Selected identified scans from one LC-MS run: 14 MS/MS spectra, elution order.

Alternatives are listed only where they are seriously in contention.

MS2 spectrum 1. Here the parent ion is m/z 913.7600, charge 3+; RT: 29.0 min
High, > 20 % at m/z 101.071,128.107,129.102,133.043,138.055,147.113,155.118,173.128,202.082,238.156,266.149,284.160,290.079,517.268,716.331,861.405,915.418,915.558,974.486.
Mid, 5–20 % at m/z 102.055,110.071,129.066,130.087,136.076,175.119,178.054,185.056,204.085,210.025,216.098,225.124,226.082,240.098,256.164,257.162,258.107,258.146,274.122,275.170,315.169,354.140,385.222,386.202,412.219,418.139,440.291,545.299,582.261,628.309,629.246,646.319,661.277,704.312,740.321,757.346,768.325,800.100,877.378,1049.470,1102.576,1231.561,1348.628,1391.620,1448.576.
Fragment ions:
a(1): 128.107
y(7): 861.405
y(1)-H2O: 129.102
b(2)-H2O: 266.149
b(2): 284.160
Q immonium: 101.071
y(8): 974.486
y(4): 517.268
y(1): 147.113
C(cam) immonium: 133.043
C[+57.0215]E internal: 290.079
y(1)-NH3: 130.087
y(2)-NH3: 258.146
QE internal: 258.107
y(5): 646.319
y(6)-NH3: 757.346
SQ internal: 216.098
y(2)-H2O: 257.162
b(10)-H2O: 1231.561
y(11): 1391.620
E immonium: 102.055
y(2): 275.170
H immonium: 110.071
b(11): 1348.628
C[+57.0215]EQ internal: 418.139
b(8): 1049.470
QE-H2O internal: 240.098
y(5)-H2O: 628.309
b(3): 412.219
y(3)-H2O: 385.222
y(3)-NH3: 386.202
a(2): 256.164
Peptide candidates:
1. [+42.0106]-LQQENEQHSLVC[+57.0215]EQLSQENQQK, probability 90%
Protein: Cilia- and flagella-associated protein 58 (CFAP58, Q5T655)

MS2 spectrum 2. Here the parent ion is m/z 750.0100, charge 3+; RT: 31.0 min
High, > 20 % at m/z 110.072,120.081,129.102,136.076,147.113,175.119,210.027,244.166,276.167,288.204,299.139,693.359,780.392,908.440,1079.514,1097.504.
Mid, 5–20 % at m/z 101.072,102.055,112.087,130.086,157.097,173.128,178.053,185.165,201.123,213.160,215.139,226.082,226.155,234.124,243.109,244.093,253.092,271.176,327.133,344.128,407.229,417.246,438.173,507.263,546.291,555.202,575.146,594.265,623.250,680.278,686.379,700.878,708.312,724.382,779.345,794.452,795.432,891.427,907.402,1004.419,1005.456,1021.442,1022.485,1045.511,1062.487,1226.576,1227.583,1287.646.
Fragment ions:
a(2): 129.102
F immonium: 120.081
y(1): 175.119
y(6): 780.392
y(9): 1079.514
y(2): 288.204
y(5): 693.359
H immonium: 110.072
y(7): 908.440
b(8): 779.345
Q immonium: 101.072
y(8): 1022.485
y(4): 546.291
y(9)-NH3: 1062.487
y(3): 417.246
b(9): 907.402
y(7)-NH3: 891.427
b(10): 1021.442
b(2): 157.097
GQHD internal: 438.173
y(10) iso1: 1227.583
b(7): 708.312
E immonium: 102.055
R-NH3 immonium: 112.087
y(8)-NH3: 1005.456
y(10): 1226.576
b(6): 594.265
QN internal: 243.109
HD internal: 253.092
y(2)-NH3: 271.176
b(10)-NH3: 1004.419
Peptide candidates:
1. GVGQHDNAQNFGNQSFEELR as its M+1 isotope, probability 90%
Protein: Calpain-11 (CAPN11, Q9UMQ6)

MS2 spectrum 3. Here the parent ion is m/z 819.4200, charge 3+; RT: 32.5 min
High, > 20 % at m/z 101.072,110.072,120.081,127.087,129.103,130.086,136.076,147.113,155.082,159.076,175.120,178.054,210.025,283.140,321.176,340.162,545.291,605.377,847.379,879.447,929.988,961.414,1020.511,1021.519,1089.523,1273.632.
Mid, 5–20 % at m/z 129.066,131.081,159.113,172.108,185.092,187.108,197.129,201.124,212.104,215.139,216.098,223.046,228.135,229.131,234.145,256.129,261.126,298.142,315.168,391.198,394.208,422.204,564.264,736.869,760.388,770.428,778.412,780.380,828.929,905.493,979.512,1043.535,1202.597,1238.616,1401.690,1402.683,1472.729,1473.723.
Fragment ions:
y(8): 847.379
y(1)-H2O: 129.103
y(9): 961.414
PGQ internal: 283.140
y(10): 1089.523
Q immonium: 101.072
y(1): 147.113
GPGQ internal: 340.162
y(19)++: 929.988
y(1)-NH3: 130.086
b(2): 159.076
y(12): 1273.632
y(18)++: 879.447
y(3): 321.176
y(11): 1202.597
y(15)++: 736.869
y(20)++: 979.512
a(2): 131.081
y(5): 564.264
GPG internal: 212.104
y(15) iso1: 1473.723
y(14) iso1: 1402.683
y(14): 1401.690
y(2): 234.145
y(17)++: 828.929
b(3): 216.098
y(15): 1472.729
y(21)++: 1043.535
Peptide candidates:
1. SAGPGQVTTALAGAAIKNPGENESSK as its M+1 isotope, probability 90%
Protein: Golgi-associated RAB2 interactor protein 3 (GARIN3, Q8TC56)

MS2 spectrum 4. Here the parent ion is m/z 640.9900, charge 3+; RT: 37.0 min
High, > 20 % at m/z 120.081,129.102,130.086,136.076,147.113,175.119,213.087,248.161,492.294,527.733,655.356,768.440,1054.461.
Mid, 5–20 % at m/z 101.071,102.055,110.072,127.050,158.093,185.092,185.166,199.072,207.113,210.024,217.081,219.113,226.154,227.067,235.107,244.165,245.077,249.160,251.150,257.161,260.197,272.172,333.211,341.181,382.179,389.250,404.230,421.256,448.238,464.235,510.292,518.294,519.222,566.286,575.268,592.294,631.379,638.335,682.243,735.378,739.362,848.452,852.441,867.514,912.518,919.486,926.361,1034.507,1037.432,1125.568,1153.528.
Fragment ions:
y(5): 655.356
F immonium: 120.081
Y immonium: 136.076
y(1): 175.119
y(4): 492.294
y(6): 768.440
b(9)++: 527.733
b(9): 1054.461
H immonium: 110.072
y(3): 421.256
E immonium: 102.055
b(10): 1153.528
EN[+0.9840] internal: 245.077
Q immonium: 101.071
YAF internal: 382.179
YA-CO internal: 207.113
YA internal: 235.107
EN[+0.9840]-CO internal: 217.081
y(7): 867.514
y(3)-NH3: 404.230
b(9)-NH3++: 519.222
b(5): 638.335
b(2): 226.154
y(2)-NH3: 257.161
y(1)-NH3: 158.093
b(9)-NH3: 1037.432
EN[+0.9840]-H2O internal: 227.067
AF internal: 219.113
Peptide candidates:
1. KPFHQEN[+0.9840]GDVIYAFVR, probability 90%
2. KPFHQ[+0.9840]ENGDVIYAFVR, probability 5%
Protein: Disintegrin and metalloproteinase domain-containing protein 32 (ADAM32, Q8TC27)

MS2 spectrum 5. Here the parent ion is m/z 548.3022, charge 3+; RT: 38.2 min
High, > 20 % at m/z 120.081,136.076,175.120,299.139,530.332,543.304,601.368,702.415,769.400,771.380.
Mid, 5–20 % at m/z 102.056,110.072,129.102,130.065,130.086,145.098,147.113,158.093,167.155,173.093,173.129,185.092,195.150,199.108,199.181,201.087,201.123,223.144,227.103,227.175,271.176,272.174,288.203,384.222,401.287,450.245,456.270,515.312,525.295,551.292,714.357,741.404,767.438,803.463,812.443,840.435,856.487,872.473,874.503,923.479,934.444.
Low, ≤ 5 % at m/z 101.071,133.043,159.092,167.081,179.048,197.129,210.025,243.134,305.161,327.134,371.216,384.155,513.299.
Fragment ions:
b(4): 543.304
b(6): 769.400
y(1): 175.120
y(5): 601.368
y(6): 702.415
y(4): 530.332
b(4)-H2O: 525.295
y(3): 401.287
y(7): 803.463
a(6): 741.404
b(7): 840.435
y(2): 288.203
a(4): 515.312
y(8): 874.503
E immonium: 102.056
y(2)-NH3: 271.176
y(1)-NH3: 158.093
a(7): 812.443
b(8)-H2O: 923.479
y(8)-H2O: 856.487
b(3): 456.270
W immonium: 159.092
y(4)-NH3: 513.299
Peptide candidates:
1. RIWSPEATTAELIR, probability 99%
Protein: Ankyrin repeat and EF-hand domain-containing protein 1 (ANKEF1, Q9NU02)

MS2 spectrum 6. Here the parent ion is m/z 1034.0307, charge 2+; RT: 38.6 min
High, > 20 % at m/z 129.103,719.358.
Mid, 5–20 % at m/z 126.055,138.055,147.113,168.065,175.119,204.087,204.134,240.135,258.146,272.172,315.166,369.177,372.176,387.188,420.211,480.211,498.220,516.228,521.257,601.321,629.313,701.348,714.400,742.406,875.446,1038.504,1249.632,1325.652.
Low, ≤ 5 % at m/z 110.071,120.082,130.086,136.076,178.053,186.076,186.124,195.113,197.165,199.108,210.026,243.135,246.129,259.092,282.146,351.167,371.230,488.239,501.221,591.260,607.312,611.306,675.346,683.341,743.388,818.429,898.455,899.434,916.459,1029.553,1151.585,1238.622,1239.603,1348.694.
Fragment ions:
y(7): 719.358
y(1)-H2O: 129.103
y(2): 204.134
y(5): 521.257
y(10): 1038.504
y(4): 420.211
b(4)-H2O: 498.220
y(9): 875.446
y(7)-H2O: 701.348
b(4): 516.228
b(2)-H2O: 240.135
b(6): 742.406
y(13): 1325.652
b(5): 629.313
y(3)-H2O: 315.166
y(1): 147.113
b(3)-H2O: 369.177
a(5): 601.321
EEL internal: 372.176
a(6): 714.400
b(3): 387.188
b(11): 1249.632
b(2): 258.146
Y immonium: 136.076
y(8): 818.429
y(12): 1238.622
b(5)-H2O: 611.306
b(12): 1348.694
EE internal: 259.092
y(1)-NH3: 130.086
b(8): 916.459
y(11): 1151.585
b(8)-H2O: 898.455
a(4): 488.239
PT internal: 199.108
y(2)-H2O: 186.124
EL internal: 243.135
b(8)-NH3: 899.434
b(9): 1029.553
EEEL internal: 501.221
Peptide candidates:
1. KEEELLSSIYGVPTTSEGK, probability 99%
Protein: Ankyrin repeat and EF-hand domain-containing protein 1 (ANKEF1, Q9NU02)

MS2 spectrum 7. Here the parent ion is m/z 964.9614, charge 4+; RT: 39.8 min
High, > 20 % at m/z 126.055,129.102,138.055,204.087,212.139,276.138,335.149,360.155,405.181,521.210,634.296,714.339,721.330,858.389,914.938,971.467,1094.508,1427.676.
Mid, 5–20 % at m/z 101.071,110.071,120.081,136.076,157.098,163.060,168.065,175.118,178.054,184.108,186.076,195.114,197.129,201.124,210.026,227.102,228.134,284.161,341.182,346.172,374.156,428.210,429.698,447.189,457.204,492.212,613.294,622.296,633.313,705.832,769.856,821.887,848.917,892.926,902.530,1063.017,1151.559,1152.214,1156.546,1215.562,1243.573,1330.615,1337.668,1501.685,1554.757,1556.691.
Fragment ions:
y(13)++: 714.339
y(13): 1427.676
PFD internal: 360.155
y(6): 721.330
y(7): 858.389
b(2): 276.138
b(2)-CH4SO: 212.139
y(2): 335.149
b(3): 405.181
b(16)++: 914.938
y(5): 634.296
y(4): 521.210
y(8): 971.467
b(19)++: 1094.508
y(1): 175.118
H immonium: 110.071
y(31)+++: 1151.559
SL internal: 201.124
y(10): 1156.546
y(14)-H2O++: 769.856
b(4): 492.212
y(12): 1330.615
y(14): 1556.691
y(11)++: 622.296
y(13)-NH3++: 705.832
PE internal: 227.102
SPFD internal: 447.189
b(3)-CH4SO: 341.182
y(7)++: 429.698
b(14)++: 821.887
b(21)++: 1215.562
Q immonium: 101.071
F immonium: 120.081
y(16)++: 892.926
PV internal: 197.129
y(11): 1243.573
y(11)-H2O++: 613.294
PSSGQ internal: 457.204
SPV internal: 284.161
Peptide candidates:
1. M[+15.9949]KESPVSLQERPEDVSPFDIEPSSGQLHSLGEC[+57.0215]R, probability 99%
Protein: Deleted in lung and esophageal cancer protein 1 (DLEC1, Q9Y238)

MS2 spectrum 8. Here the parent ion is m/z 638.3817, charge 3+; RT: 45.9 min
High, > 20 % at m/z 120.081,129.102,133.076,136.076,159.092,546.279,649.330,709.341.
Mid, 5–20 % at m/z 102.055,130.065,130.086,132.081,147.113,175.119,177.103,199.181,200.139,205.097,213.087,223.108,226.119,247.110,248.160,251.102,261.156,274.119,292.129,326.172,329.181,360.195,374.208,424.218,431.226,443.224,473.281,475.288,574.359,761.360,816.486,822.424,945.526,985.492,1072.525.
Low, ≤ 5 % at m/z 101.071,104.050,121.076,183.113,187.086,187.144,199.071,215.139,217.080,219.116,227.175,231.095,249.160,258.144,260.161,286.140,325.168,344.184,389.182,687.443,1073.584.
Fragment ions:
y(1)-H2O: 129.102
y(1): 147.113
y(2): 248.160
y(1)-NH3: 130.086
b(2): 200.139
y(8): 945.526
E immonium: 102.055
y(4): 475.288
b(3): 329.181
y(5): 574.359
y(7): 816.486
y(6): 687.443
b(2)-NH3: 183.113
Peptide candidates:
1. AKETILALKEEIVNLTK, probability 90%
Protein: Cilia- and flagella-associated protein 58 (CFAP58, Q5T655)
Probably co-isolated: GFSYLYGAWGR, 2+, precursor 638.81. Ions: y(1) 175.119, b(2) 205.097, b(3) 292.129, y(5) 546.279, y(6) 709.341, y(7) 822.424, y(8) 985.492, y(9) 1072.525

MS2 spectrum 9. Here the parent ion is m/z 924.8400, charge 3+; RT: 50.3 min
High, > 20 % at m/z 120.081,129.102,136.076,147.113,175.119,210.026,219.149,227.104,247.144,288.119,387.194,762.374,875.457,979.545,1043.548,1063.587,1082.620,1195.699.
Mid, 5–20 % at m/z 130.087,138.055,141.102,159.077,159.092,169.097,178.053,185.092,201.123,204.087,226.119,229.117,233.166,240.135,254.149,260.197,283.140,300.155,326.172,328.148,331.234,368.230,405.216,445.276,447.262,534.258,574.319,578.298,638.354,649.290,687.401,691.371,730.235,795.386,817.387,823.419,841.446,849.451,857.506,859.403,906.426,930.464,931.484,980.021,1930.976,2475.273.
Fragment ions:
b(2): 247.144
a(2): 219.149
F immonium: 120.081
y(10): 1082.620
SAE internal: 288.119
y(11): 1195.699
y(1)-H2O: 129.102
y(1): 147.113
y(1)-NH3: 130.087
y(6): 687.401
y(4): 445.276
PQGILE internal: 638.354
y(3): 331.234
y(8): 857.506
PET internal: 328.148
PSPETH internal: 649.290
y(2): 260.197
b(4): 447.262
y(5): 574.319
PQG internal: 283.140
Peptide candidates:
1. VFISAEPAPSPETHIIPQGILENAIK as its M+1 isotope, probability 90%
Protein: Dynein axonemal heavy chain 17 (DNAH17, Q9UFH2)

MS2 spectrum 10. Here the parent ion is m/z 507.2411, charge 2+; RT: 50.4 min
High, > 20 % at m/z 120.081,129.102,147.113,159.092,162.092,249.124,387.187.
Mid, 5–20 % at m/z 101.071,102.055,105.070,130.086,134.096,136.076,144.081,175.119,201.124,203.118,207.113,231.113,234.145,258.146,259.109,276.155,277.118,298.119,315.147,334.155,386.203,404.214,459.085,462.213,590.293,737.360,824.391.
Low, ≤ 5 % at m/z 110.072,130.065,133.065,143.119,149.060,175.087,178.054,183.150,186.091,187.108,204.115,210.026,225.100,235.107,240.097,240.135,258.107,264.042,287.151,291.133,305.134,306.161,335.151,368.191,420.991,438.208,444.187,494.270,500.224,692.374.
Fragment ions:
a(1): 162.092
F immonium: 120.081
y(1)-H2O: 129.102
W immonium: 159.092
y(1): 147.113
a(2): 249.124
y(3)-NH3: 387.187
y(4): 590.293
y(1)-NH3: 130.086
b(2)-H2O: 259.109
y(5): 737.360
y(3)-H2O: 386.203
WQ internal: 315.147
Q immonium: 101.071
y(2)-H2O: 258.146
y(6): 824.391
FW internal: 334.155
SF-CO internal: 207.113
y(2): 276.155
E immonium: 102.055
y(3): 404.214
b(2): 277.118
FWQ internal: 462.213
QE internal: 258.107
QE-H2O internal: 240.097
FW-CO internal: 306.161
SF internal: 235.107
WQE internal: 444.187
WQ-CO internal: 287.151
Peptide candidates:
1. [+42.0106]-FSFWQEK, probability 99%
Protein: Disintegrin and metalloproteinase domain-containing protein 7 (ADAM7, Q9H2U9)

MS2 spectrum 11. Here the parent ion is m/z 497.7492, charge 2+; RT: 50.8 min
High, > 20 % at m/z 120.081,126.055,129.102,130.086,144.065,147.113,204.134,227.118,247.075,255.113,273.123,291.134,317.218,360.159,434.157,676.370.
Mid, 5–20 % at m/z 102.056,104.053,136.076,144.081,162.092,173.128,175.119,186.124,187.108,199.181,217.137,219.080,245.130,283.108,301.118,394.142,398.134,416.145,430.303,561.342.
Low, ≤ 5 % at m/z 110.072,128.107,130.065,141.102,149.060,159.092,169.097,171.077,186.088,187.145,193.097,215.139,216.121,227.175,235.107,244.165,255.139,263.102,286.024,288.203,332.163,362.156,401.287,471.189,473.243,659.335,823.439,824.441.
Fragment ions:
y(2): 204.134
y(3): 317.218
DM internal: 247.075
y(1)-H2O: 129.102
F immonium: 120.081
a(1): 144.065
DMI internal: 360.159
y(6): 676.370
y(1): 147.113
a(2): 291.134
b(3): 434.157
y(1)-NH3: 130.086
y(2)-H2O: 186.124
y(4): 430.303
M immonium: 104.053
b(3)-H2O: 416.145
MI internal: 245.130
E immonium: 102.056
y(5): 561.342
b(2)-H2O: 301.118
DM-CO internal: 219.080
MI-CO internal: 217.137
y(2)-NH3: 187.108
FDM internal: 394.142
IL-CO internal: 199.181
FD internal: 263.102
IL internal: 227.175
DMIL internal: 473.243
y(7): 823.439
FD-CO internal: 235.107
Peptide candidates:
1. [+42.0106]-EFDMILGK, probability 99%
Protein: Nuclear pore complex protein Nup93 (NUP93, Q8N1F7)

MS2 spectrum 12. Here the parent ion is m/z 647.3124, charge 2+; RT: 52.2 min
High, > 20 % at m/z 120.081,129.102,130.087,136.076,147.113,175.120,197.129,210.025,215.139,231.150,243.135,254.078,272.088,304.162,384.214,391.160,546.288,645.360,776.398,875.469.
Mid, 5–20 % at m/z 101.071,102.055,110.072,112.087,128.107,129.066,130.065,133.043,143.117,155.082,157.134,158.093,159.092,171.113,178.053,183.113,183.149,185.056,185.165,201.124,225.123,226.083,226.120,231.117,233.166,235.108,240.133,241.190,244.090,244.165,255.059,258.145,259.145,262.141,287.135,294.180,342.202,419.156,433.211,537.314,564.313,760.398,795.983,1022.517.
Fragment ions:
F immonium: 120.081
y(6): 776.398
b(2): 272.088
y(1): 175.120
y(7): 875.469
LE-CO internal: 215.139
b(2)-H2O: 254.078
y(4): 546.288
y(2): 304.162
a(3): 391.160
y(5): 645.360
LE internal: 243.135
a(1): 129.066
b(3): 419.156
y(1)-NH3: 158.093
E immonium: 102.055
b(2)-NH3: 255.059
R-NH3 immonium: 112.087
y(3): 433.211
LE-H2O internal: 225.123
VLE internal: 342.202
a(2): 244.090
VM internal: 231.117
y(2)-NH3: 287.135
Peptide candidates:
1. [+42.0106]-NDFVMVLEER, probability 99%
Protein: Ankyrin repeat and EF-hand domain-containing protein 1 (ANKEF1, Q9NU02)

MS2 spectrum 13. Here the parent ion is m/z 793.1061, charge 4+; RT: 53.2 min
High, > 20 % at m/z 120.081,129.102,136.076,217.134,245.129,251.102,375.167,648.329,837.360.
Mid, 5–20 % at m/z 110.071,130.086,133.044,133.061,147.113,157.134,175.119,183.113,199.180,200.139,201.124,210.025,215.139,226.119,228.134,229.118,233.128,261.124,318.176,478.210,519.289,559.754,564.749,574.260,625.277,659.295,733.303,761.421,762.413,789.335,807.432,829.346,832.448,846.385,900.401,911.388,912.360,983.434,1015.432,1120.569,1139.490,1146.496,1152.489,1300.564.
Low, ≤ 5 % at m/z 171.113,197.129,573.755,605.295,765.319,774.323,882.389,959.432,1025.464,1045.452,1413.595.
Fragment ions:
y(1)-H2O: 129.102
Y immonium: 136.076
y(13)++: 837.360
F immonium: 120.081
a(2): 251.102
M[+15.9949]LN internal: 375.167
y(9): 1152.489
PTC[+57.0215]M[+15.9949]LN internal: 733.303
y(1): 147.113
y(8): 1015.432
H immonium: 110.071
y(7): 900.401
b(9): 1139.490
y(3): 318.176
b(7): 912.360
y(4): 478.210
y(1)-NH3: 130.086
y(5): 625.277
C(cam) immonium: 133.044
PYNFH internal: 659.295
b(6): 765.319
PYNFHD internal: 774.323
y(11): 1413.595
b(5): 605.295
y(15)++: 959.432
Peptide candidates:
1. DYKPTC[+57.0215]M[+15.9949]LNIPFPYNFHDFQFC[+57.0215]GNK, probability 99%
Protein: Disintegrin and metalloproteinase domain-containing protein 7 (ADAM7, Q9H2U9)

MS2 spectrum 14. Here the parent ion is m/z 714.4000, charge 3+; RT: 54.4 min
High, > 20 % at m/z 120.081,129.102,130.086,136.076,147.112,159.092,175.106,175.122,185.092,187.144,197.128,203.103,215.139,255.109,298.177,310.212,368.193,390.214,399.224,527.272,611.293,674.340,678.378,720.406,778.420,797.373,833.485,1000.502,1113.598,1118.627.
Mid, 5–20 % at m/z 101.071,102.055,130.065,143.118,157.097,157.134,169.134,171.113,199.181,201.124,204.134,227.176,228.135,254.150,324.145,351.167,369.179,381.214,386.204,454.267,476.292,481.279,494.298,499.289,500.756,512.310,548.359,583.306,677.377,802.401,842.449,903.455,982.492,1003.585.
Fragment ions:
y(8): 1000.502
y(1)-NH3: 130.086
TI internal: 215.139
b(2): 203.103
TI-CO internal: 187.144
W immonium: 159.092
PTQFH internal: 611.293
b(3)-H2O: 298.177
F immonium: 120.081
b(2)-H2O: 185.092
TI-H2O internal: 197.128
y(4): 527.272
y(3): 390.214
y(1)-H2O: 129.102
a(2): 175.106
y(9): 1113.598
PTQFHW internal: 797.373
y(1): 147.112
b(4)-H2O: 399.224
y(5): 674.340
LI-CO internal: 199.181
IN internal: 228.135
Q immonium: 101.071
INGT internal: 386.204
y(8)++: 500.756
y(7): 903.455
y(8)-H2O: 982.492
b(5)-H2O: 512.310
y(6): 802.401
y(2): 204.134
LI internal: 227.176
HW internal: 324.145
Peptide candidates:
1. TTITLINGTLLPTQFHWGK, probability 99%
Protein: Deleted in lung and esophageal cancer protein 1 (DLEC1, Q9Y238)

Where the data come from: The material is from Homo sapiens. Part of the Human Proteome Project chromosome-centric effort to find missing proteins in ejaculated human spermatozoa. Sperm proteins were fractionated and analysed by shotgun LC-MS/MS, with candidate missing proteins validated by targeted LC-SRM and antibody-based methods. Proteolytic enzyme: trypsin. Fragmentation used: HCD.